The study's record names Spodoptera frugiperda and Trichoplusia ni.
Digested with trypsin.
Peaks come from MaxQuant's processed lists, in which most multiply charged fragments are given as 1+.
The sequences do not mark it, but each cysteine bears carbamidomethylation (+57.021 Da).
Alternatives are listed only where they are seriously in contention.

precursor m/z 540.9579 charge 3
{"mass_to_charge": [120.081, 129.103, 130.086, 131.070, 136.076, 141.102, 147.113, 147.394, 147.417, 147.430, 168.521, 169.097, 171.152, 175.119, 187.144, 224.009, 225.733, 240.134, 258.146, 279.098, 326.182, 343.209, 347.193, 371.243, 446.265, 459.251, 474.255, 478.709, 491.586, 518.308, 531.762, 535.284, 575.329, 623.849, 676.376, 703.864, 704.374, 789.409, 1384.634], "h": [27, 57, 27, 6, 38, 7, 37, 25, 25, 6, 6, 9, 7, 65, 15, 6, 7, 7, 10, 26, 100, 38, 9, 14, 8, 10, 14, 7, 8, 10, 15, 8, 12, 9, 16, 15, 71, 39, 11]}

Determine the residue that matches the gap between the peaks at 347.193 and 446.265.
The match is valine (V): gap 99.072, residue mass 99.068.

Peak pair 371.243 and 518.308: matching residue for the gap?
The distance between the peaks is 147.065, which fits the residue mass of phenylalanine (F), 147.068.

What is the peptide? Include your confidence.
RTIFGEKDDLVAEK - 99%

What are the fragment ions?
147.11: y1
347.19: y3
446.27: y4
789.41: y7
459.25: y8(2+)
371.24: b3
518.31: b4
575.33: b5
704.37: b6
474.26: b8(2+)
531.76: b9(2+)
129.10: y1-H2O
130.09: y1-NH3
258.15: y2-H2O
676.38: a6
535.28: precursor-NH3(3+)
120.08: Imm-F

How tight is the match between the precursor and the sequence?
A theoretical m/z of 540.9579 puts the error at 0.0 ppm.

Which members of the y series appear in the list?
y1, y3, y4, y7 and y8.